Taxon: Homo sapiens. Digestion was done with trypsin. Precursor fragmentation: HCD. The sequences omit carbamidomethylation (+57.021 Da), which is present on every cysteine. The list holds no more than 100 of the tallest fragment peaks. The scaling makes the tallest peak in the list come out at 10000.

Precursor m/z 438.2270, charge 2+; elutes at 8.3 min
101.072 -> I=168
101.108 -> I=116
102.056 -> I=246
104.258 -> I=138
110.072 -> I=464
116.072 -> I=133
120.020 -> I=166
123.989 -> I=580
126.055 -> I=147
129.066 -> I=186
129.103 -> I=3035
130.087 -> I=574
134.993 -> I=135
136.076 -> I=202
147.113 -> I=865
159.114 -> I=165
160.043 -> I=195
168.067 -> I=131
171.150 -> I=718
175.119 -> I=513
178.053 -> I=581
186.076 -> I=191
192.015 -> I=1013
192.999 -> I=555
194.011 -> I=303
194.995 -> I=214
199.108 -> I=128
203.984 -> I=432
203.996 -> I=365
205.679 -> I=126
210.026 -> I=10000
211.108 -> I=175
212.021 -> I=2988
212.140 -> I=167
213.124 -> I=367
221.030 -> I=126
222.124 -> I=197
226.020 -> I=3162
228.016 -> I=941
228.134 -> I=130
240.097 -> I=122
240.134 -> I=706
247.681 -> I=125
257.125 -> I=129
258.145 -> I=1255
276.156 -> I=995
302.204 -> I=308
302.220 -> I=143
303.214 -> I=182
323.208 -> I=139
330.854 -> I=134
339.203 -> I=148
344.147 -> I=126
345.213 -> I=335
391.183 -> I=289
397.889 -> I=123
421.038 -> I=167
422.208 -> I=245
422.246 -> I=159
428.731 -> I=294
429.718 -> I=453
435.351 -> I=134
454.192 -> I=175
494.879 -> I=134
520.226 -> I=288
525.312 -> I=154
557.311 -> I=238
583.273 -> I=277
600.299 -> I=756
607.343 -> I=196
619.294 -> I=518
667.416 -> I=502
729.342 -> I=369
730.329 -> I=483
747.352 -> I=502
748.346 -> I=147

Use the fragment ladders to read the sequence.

Precursor at m/z 438.2270 and 2+, hence neutral mass 874.439 Da.

The y-ion series, read from the C-terminus, with a start of 19.018 (water plus a proton):
y1 147.113: +128.095 = K
y2 276.156: +129.043 = E
y3 391.183: +115.027 = D
y4 520.226: +129.043 = E
y6 747.352: +227.126 = a gap (could be A + R, or L/I + N, or Q + V, in either order)
How far from the last y ion to MH+? 128.09 = K

b ladder (N-terminus first), start = proton (1.007):
b? 600.299: +599.292 = an unread stretch
b? 729.342: +129.043 = E
The last b ion falls 128.09 short of MH+ minus water, which corresponds to K

Together the steps give K[227.126 Da]EDEK, with each open stretch written as its mass.

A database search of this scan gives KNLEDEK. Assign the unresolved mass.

NL weighs 227.127, for the gap of 227.126.
The peptide's calculated mass is 874.440 Da.

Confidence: almost certain, 99%
Ion assignments: 101.108 = a1, 102.056 = imm. E, 129.103 = y1-H2O, 130.087 = y1-NH3, 147.113 = y1, 258.145 = y2-H2O, 276.156 = y2, 339.203 = b3-NH3, 391.183 = y3, 429.718 = p-NH3^2, 520.226 = y4, 583.273 = b5-NH3, 600.299 = b5, 729.342 = b6, 730.329 = y6-NH3, 747.352 = y6